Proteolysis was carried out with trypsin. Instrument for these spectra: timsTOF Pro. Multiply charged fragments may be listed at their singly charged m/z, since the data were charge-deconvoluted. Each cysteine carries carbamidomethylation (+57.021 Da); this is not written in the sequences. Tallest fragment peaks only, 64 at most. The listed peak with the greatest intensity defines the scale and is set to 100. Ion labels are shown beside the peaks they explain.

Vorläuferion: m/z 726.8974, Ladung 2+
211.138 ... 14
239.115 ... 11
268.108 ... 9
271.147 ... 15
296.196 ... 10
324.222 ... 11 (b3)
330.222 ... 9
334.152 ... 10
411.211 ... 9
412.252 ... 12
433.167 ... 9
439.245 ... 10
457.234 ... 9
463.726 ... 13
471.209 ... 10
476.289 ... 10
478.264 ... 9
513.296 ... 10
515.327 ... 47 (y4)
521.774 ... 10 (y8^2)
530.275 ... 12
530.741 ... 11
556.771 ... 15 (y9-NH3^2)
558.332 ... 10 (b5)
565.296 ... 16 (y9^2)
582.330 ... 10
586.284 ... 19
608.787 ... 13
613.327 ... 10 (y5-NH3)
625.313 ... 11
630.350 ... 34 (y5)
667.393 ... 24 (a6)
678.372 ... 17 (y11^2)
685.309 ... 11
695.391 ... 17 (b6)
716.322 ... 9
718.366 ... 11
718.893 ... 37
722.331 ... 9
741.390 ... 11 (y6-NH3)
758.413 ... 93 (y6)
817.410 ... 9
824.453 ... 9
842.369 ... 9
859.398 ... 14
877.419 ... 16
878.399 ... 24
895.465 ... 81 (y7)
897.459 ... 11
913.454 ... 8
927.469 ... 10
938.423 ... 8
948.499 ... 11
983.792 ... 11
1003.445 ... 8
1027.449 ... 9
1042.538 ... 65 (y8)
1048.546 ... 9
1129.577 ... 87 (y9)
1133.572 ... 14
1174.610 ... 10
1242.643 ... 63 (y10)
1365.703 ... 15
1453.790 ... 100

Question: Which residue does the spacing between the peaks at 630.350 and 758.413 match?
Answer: The observed gap, 128.063, agrees with the residue mass of glutamine (Q), 128.059.

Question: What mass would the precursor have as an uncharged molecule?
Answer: First m/z − 1.00728, then × 2: 1451.780 Da.

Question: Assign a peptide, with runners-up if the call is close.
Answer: PLLSFHQDNILR - near certain, 99%